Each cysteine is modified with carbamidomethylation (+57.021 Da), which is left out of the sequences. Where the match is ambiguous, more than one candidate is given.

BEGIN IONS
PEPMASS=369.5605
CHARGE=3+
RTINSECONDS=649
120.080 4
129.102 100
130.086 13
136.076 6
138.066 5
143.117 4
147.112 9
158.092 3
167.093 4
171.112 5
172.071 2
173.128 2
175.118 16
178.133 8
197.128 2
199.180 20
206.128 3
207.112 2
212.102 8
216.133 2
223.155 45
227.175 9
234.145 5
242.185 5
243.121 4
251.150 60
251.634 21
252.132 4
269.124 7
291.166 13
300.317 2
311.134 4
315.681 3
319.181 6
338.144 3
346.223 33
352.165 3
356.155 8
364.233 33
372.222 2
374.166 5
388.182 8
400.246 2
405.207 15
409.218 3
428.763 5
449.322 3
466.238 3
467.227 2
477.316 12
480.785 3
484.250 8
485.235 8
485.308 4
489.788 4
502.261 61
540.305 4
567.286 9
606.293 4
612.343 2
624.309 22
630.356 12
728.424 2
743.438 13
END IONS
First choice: HLILKPNGSK
Confidence in the match: confident
Calculated mass: 1105.6608 Da
Precursor error: -1.0 ppm
Neutral mass: 1105.660 Da
Stretches of unproven order: none
What each peak is:
147.112 y(1)
234.145 y(2)
291.166 y(3)
405.207 y(4)
502.261 y(5)
251.634 y(5)++
630.356 y(6)
315.681 y(6)++
743.438 y(7)
372.222 y(7)++
428.763 y(8)++
485.308 y(9)++
251.150 b(2)
364.233 b(3)
477.316 b(4)
480.785 b(9)++
129.102 y(1)-H2O
130.086 y(1)-NH3
216.133 y(2)-H2O
388.182 y(4)-NH3
484.250 y(5)-H2O
485.235 y(5)-NH3
243.121 y(5)-NH3++
612.343 y(6)-H2O
346.223 b(3)-H2O
400.246 b(7)-NH3++
223.155 a(2)
449.322 a(4)
172.071 NG internal
199.180 LI-CO internal
212.102 PN internal
227.175 LI internal
242.185 LK internal
269.124 PNG internal
356.155 PNGS internal

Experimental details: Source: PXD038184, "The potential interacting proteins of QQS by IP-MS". This sample is of Arabidopsis thaliana origin. The study looks for proteins that interact with QQS during Arabidopsis pollen development. Anther proteins from wild type and from plants overexpressing tagged QQS (35S:QQS-Flag or 35S:QQS-GFP) at flower stages 12-15 were immunoprecipitated with anti-Flag or GFP-Trap beads and analysed by mass spectrometry. Protease used: trypsin. Instrument: LTQ; fragmentation: HCD.